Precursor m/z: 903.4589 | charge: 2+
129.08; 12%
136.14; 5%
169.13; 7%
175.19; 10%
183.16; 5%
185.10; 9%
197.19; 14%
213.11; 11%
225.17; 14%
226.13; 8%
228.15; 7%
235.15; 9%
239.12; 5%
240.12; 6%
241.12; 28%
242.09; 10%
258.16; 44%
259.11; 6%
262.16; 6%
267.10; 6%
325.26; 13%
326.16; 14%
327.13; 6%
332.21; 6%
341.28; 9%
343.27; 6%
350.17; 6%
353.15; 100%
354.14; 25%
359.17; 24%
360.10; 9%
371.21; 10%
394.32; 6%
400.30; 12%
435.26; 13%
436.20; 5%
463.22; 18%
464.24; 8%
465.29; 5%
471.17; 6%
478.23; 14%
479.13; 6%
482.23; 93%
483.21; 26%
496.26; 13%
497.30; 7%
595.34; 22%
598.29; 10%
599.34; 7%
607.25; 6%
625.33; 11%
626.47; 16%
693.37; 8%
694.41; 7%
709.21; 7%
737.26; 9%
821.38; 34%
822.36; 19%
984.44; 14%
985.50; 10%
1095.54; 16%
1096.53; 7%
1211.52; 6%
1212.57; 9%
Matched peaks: 262.16 is y_2, 359.17 is y_3, 496.26 is y_4, 625.33 is y_5, 821.38 is y_7, 984.44 is y_8, 1211.52 is y_10, 225.17 is b_2, 353.15 is b_3, 482.23 is b_4, 595.34 is b_5, 694.41 is b_6, 985.50 is b_8, 129.08 is y_1-18, 478.23 is y_4-18, 607.25 is y_5-18, 1095.54 is y_9-17, 197.19 is a_2, 325.26 is a_3, 136.14 is imm. Y, 354.14 is b_3 isotope, 483.21 is b_4 isotope, 1096.53 is y_9-17 isotope
Peptide call: (-h2o)-ELQELVQYPVEHPDK [99%]
Mods: dehydration on the N-terminus; Formula: C82H124N20O26; Precursor error: +2.0 ppm; Matched intensity: 55%; From protein: Transitional endoplasmic reticulum ATPase (Vcp, Q01853); Taxon: Mus musculus; Neutral mass: 1804.903 Da

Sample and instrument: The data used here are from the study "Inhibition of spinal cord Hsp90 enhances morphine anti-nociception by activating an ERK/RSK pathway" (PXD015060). Source organism: Mus musculus. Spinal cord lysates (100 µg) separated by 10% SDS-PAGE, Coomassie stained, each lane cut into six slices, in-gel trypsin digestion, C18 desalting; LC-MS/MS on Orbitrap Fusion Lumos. The spectra were recorded on Orbitrap Fusion Lumos. Expect fragment mass errors of up to 0.5 m/z.